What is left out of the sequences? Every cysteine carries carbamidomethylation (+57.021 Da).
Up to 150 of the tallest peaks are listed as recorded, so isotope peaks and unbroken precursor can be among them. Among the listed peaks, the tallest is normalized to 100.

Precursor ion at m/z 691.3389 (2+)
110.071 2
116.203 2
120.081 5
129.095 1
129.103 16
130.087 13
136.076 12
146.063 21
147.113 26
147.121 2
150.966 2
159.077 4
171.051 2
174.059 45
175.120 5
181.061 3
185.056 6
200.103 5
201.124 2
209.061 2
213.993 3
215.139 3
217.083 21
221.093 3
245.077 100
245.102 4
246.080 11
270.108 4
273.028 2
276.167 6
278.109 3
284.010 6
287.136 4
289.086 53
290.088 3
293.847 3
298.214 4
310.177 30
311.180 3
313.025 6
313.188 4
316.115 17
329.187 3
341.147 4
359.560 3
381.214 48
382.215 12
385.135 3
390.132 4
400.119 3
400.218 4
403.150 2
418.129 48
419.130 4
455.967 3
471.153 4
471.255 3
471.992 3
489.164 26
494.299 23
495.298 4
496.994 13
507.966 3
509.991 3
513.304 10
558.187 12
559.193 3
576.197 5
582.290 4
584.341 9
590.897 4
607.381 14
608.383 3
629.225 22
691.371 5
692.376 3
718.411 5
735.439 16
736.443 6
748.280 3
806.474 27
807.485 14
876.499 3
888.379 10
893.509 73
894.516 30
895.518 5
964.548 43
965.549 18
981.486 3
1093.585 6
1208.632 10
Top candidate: [Acetyl]-MDEASAQLLAYK - 0.99
PTMs: acetylation on the N-terminus
Calculated mass: 1380.6595 Da
Share of listed intensity explained: 83%
Bond coverage: 11 of 11
Taxon: Homo sapiens
Measured neutral mass: 1380.663 Da
Residues whose order the peaks leave open: none
Marked peaks: y1-H2O+ (129.103); y1-NH3+ (130.087); imm(Y) (136.076); a1+ (146.063); y1+ (147.113); internal AS (159.077); b1+ (174.059); internal AQ (200.103); internal DE-CO (217.083); internal DE (245.077); internal DE iso1 (246.080); internal SAQ (287.136); b2+ (289.086); b2+ iso1 (290.088); internal LLA (298.214); y2+ (310.177); y2+ iso1 (311.180); internal AQL (313.188); internal DEA (316.115); y3+ (381.214); y3+ iso1 (382.215); a3+ (390.132); b3-H2O+ (400.119); internal SAQL (400.218); internal DEAS (403.150); b3+ (418.129); b3+ iso1 (419.130); b4-H2O+ (471.153); b4+ (489.164); y4+ (494.299); y4+ iso1 (495.298); b5-H2O+ (558.187); b5-H2O+ iso1 (559.193); b5+ (576.197); y5+ (607.381); y5+ iso1 (608.383); b6-H2O+ (629.225); y6-NH3+ (718.411); y6+ (735.439); y6+ iso1 (736.443); y7+ (806.474); b8+ (888.379); y8+ (893.509); y8+ iso1 (894.516); y8+ iso2 (895.518); y9+ (964.548); y9+ iso1 (965.549); y10+ (1093.585)

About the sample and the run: Material from Homo sapiens was analysed. For digestion, trypsin was used. Fragmentation | HCD.